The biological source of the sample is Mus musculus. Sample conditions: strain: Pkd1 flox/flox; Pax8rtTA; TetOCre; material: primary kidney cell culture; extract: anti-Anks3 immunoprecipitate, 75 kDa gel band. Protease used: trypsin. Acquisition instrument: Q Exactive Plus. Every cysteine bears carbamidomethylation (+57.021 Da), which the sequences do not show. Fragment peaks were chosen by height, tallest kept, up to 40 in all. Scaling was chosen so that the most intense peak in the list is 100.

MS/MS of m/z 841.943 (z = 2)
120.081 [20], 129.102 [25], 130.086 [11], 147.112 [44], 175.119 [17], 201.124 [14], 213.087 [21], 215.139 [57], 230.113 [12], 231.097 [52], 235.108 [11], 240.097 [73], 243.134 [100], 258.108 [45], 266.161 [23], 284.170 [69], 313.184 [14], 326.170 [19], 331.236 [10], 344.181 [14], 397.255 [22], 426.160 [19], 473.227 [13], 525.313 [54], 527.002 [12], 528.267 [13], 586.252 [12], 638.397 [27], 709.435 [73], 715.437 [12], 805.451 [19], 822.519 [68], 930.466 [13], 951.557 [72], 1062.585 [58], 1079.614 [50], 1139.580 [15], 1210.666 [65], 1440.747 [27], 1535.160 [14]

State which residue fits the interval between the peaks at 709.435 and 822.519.
Observed 113.084, residue mass 113.084, matched to leucine or isoleucine (L/I).

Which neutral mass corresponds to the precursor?
1681.871 Da. Working: subtract the proton mass 1.00728 from the m/z, then multiply by 2.

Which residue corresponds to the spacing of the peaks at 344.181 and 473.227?
The interval measures 129.046 and matches glutamate (E), residue mass 129.043.

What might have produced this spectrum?
LETEMQELAIQLHK (prob. 99%)

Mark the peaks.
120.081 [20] ?, 129.102 [25] y1-H2O, 130.086 [11] y1-NH3, 147.112 [44] y1, 175.119 [17] ?, 201.124 [14] ?, 213.087 [21] internal-ET-H2O, 215.139 [57] a2, 230.113 [12] internal-QE-CO, 231.097 [52] internal-ET, 235.108 [11] ?, 240.097 [73] internal-QE-H2O, 243.134 [100] b2, 258.108 [45] internal-QE, 266.161 [23] y2-H2O, 284.170 [69] y2, 313.184 [14] internal-AIQ, 326.170 [19] b3-H2O, 331.236 [10] ?, 344.181 [14] b3, 397.255 [22] y3, 426.160 [19] ?, 473.227 [13] b4, 525.313 [54] y4, 527.002 [12] ?, 528.267 [13] ?, 586.252 [12] b5-H2O, 638.397 [27] y5, 709.435 [73] y6, 715.437 [12] ?, 805.451 [19] ?, 822.519 [68] y7, 930.466 [13] ?, 951.557 [72] y8, 1062.585 [58] y9-NH3, 1079.614 [50] y9, 1139.580 [15] ?, 1210.666 [65] y10, 1440.747 [27] y12, 1535.160 [14] ?